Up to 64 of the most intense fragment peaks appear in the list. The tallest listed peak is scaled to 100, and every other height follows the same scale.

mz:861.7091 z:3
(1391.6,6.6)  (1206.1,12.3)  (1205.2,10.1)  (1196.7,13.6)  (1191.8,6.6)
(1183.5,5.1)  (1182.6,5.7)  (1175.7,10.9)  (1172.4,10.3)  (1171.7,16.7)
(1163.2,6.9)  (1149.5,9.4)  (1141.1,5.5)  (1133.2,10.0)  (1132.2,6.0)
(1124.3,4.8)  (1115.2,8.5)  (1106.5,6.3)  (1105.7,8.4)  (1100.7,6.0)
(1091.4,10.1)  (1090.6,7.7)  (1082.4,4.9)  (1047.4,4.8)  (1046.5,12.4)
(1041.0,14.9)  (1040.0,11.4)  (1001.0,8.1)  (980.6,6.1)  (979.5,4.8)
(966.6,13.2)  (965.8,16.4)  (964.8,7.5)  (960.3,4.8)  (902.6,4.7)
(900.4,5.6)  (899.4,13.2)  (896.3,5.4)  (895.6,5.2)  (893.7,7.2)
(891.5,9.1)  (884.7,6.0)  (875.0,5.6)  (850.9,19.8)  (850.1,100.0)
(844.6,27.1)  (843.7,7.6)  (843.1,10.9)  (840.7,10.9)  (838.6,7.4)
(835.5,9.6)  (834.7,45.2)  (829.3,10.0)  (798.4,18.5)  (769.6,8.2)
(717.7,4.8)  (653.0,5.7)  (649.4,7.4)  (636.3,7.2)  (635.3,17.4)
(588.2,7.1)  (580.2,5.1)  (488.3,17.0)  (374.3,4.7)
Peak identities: y3+ = 374.3; y4+ = 488.3; y5+ = 635.3; y5+ M+1 = 636.3; b5-NH3+ = 649.4; y10++ = 653.0; b13++ = 769.6; y6+ = 798.4; b14-NH3++ = 834.7; b14++ = 843.1; b7+ = 891.5; y15++ = 895.6; y7+ = 899.4; y7+ M+1 = 900.4; y17++ = 1041.0; y8+ = 1046.5; y8+ M+1 = 1047.4; b18++ or y18-H2O++ = 1105.7; b19++ = 1141.1; y19++ = 1171.7; b20++ = 1205.2; y11+ = 1391.6
Proposed sequence: QLNFYKPADDSEEM(ox)TYM(ox)NAQR (high)
Modifications: oxidation on M14 and oxidation on M17; Theoretical neutral mass: 2582.1054 Da; Error: +0.0 ppm; Bond coverage: 14 of 20; Order not fixed by the main ion series: Q1-L2, N3-F4, Y5-K6, A8-D10

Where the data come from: Organisms in this study: Bathymodiolus thermophilus and Bathymodiolus azoricus. Enzyme used for proteolysis: trypsin. MS2 resolution: low (0.5 m/z tolerance).